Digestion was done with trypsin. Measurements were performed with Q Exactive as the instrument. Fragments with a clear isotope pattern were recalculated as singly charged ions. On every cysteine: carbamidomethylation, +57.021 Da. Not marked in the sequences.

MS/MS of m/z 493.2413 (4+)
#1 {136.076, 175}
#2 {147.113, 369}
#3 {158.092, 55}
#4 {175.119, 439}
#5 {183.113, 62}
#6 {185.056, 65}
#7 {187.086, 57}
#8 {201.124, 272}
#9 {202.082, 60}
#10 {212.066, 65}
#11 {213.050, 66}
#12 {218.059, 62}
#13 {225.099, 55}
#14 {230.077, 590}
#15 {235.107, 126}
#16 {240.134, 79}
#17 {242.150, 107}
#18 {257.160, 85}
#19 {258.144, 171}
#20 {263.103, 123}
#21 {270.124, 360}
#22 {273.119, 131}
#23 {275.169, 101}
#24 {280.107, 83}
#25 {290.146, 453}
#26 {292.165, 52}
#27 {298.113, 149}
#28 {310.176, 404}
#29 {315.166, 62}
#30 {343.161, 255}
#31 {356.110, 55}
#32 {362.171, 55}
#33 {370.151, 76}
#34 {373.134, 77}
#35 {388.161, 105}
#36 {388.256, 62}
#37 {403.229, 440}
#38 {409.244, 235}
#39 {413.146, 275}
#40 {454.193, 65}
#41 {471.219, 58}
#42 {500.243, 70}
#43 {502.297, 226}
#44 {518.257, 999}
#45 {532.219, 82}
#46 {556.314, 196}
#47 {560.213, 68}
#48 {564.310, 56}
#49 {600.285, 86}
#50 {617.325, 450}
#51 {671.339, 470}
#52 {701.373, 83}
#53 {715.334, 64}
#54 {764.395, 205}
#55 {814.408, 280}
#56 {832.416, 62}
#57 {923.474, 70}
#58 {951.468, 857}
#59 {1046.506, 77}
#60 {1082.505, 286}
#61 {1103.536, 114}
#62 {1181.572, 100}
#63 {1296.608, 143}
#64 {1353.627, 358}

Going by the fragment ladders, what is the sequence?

Charge 4+ and m/z 493.2413 put the neutral mass of the precursor at 1968.936 Da.

Stepping through the y ions from the C-terminus, beginning from water plus a proton (19.018):
y1 175.119: +156.101 = R
y2 290.146: +115.027 = D
y3 403.229: +113.083 = L/I
y4 518.257: +115.028 = D
y5 617.325: +99.068 = V
Beyond the last y ion, up to the whole peptide (MH+): 1352.62 = an open gap

Starting from a proton (1.007), the b series reads from the N-terminus:
b ion 388.161: +387.154 = an open gap
b ion 715.334: +327.173 = an open gap
b ion 814.408: +99.074 = V
b ion 951.468: +137.060 = H
b ion 1082.505: +131.037 = M
b ion 1181.572: +99.067 = V
b ion 1296.608: +115.036 = D
b ion 1353.627: +57.019 = G

From these steps alone: [387.154 Da][327.173 Da]VHMVDGVDLDR. L = Leu or Ile.

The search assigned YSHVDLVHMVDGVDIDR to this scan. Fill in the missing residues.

YSH weighs 387.154, for the gap of 387.154.
VDL weighs 327.179, for the gap of 327.173.
Total: 1968.936 Da calculated, 1968.936 Da from the precursor.

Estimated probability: 99%
Peak identities: 175.12 -> y1 | 290.15 -> y2 | 403.23 -> y3 | 518.26 -> y4 | 617.33 -> y5 | 388.16 -> b3 | 715.33 -> b6 | 814.41 -> b7 | 951.47 -> b8 | 1082.51 -> b9 | 1181.57 -> b10 | 1296.61 -> b11 | 1353.63 -> b12 | 158.09 -> y1-NH3 | 273.12 -> y2-NH3 | 500.24 -> y4-H2O | 370.15 -> b3-H2O | 923.47 -> a8 | 225.10 -> internal SH | 136.08 -> immonium Y